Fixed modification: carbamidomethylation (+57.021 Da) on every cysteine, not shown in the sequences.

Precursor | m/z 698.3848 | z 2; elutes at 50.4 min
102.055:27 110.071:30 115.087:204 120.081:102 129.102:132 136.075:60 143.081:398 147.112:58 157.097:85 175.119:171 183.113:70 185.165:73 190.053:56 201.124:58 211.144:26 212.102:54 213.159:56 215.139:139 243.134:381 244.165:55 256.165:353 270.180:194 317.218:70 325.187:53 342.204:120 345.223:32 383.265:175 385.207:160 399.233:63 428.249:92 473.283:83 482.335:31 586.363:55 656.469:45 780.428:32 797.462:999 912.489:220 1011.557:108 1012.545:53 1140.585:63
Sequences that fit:
* [+43.0058]-VLEVDPNIQAVR: 0.99
Monoisotopic mass: 1394.7518 Da
Mass error: +2.3 ppm
Bonds covered: 9 of 11
From protein: Keratin, type II cytoskeletal 8 (KRT8, P05787)
Residues: 77-88
Species: Homo sapiens
Peak identities:
ion	m/z
E immonium	102.055
a1+	115.087
b1+	143.081
y1+	175.119
internal PN	212.102
internal LE-CO	215.139
internal LE	243.134
b2+	256.165
internal PNI	325.187
internal LEV	342.204
y3+	345.223
b3+	385.207
y7++	399.233
y4+	473.283
y5+	586.363
y7-NH3+	780.428
y7+	797.462
y8+	912.489
y9+	1011.557

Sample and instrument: The origin of the sample is Homo sapiens. Conditions of this sample: material: lung tissue; clinical group: lung squamous cell carcinoma tumor; method: label-free LC-MS/MS, Q Exactive, basic reversed-phase fractionation; fraction: bRPLC fraction 12. Ion dissociation was performed by HCD.